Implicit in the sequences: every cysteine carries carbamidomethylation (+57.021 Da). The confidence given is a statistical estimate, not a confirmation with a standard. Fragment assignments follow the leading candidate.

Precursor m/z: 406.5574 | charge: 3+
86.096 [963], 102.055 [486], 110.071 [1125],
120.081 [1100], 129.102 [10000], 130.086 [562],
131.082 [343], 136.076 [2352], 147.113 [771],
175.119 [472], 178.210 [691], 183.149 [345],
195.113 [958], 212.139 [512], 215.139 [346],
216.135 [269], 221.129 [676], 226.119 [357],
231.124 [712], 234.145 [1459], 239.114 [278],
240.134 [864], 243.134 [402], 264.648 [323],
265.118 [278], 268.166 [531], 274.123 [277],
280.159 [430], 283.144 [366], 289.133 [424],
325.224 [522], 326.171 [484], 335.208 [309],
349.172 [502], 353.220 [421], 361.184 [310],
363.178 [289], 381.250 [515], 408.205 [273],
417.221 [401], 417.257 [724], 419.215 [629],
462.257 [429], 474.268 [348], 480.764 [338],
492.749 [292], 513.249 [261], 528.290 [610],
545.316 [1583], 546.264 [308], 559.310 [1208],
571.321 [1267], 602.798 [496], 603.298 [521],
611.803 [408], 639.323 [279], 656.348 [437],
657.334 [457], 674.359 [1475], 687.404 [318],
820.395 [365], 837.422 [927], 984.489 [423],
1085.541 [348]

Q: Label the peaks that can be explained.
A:
mz,ion
147.113,y1 +K
234.145,y2 +S
349.172,y3 +D
462.257,y4 +L
559.310,y5 +P
280.159,y5^2
687.404,y6 +K
480.764,y8^2 +LC
129.102,y1-18
130.086,y1-17
216.135,y2-18
240.134,b2-18
353.220,b3-18
513.249,b4-18
102.055,a1
326.171,PLD internal
86.096,immonium L/I

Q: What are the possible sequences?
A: EKLCKPLDSK
How sure: 99%
Alternative assignments: none found

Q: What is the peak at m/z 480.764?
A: The m/z 480.764 peak is y8^2, meaning the last 8 residues (LCKPLDSK), charge 2+.